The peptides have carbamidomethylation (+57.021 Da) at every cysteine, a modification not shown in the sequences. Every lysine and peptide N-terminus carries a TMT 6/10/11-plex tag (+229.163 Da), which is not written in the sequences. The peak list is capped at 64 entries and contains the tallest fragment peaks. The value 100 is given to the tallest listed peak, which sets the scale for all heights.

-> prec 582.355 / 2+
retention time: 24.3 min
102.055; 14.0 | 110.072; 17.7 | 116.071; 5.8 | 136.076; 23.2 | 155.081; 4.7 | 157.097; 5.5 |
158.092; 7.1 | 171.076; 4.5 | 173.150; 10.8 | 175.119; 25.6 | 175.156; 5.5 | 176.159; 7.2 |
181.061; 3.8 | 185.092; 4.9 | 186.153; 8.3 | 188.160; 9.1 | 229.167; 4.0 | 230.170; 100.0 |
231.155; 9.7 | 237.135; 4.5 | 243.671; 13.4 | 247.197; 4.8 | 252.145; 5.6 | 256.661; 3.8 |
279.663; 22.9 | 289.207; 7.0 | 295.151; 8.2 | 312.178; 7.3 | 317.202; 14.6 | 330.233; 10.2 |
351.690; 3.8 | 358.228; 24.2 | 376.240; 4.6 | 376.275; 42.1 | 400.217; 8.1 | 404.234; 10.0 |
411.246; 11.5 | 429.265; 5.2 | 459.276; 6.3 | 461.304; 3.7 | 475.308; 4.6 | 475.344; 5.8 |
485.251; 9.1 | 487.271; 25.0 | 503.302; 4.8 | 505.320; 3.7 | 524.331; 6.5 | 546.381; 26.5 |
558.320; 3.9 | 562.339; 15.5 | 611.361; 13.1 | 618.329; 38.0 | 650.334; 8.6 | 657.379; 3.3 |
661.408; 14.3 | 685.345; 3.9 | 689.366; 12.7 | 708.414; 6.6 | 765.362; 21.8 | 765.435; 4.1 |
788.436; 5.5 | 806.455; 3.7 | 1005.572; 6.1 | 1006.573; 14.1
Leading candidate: SSVDAVK
Certainty: confident
Also possible: none
Modifications: only the fixed ones
Elemental formula: C45[13C]8H92N10[15N]2O16
Matched intensity: 39%
Cleavages seen: 6 of 6
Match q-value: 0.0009
Protein match: Collagen alpha-1(VI) chain (COL6A1, P12109)
Organism: Homo sapiens
Neutral mass: 1162.695 Da
Interpreted peaks: 230.170 tag ion; 289.207 a1; 317.202 b1; 376.240 a2; 376.275 y1; 404.234 b2; 475.308 a3; 475.344 y2; 503.302 b3; 546.381 y3; 618.329 b4; 661.408 y4; 689.366 b5; 788.436 b6
Probably co-isolated: QEYDESGPSIVHR (3+, m/z 582.63): 175.119 y1; 312.178 y2; 411.246 y3; 487.271 b2; 524.331 y4; 611.361 y5; 650.334 b3; 708.414 y6; 765.362 b4; 765.435 y7

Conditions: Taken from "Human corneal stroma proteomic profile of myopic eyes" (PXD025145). The sample was obtained from Homo sapiens. The sample: run type: fraction series; material: corneal stroma tissue (surgical lenticule); clinical group: myopia; tmt channels: low myopia (3 pools) and high myopia (3 pools); fraction: fraction 5. Cleaved with trypsin. The mass spectrometer used was Q Exactive, with HCD as the fragmentation method.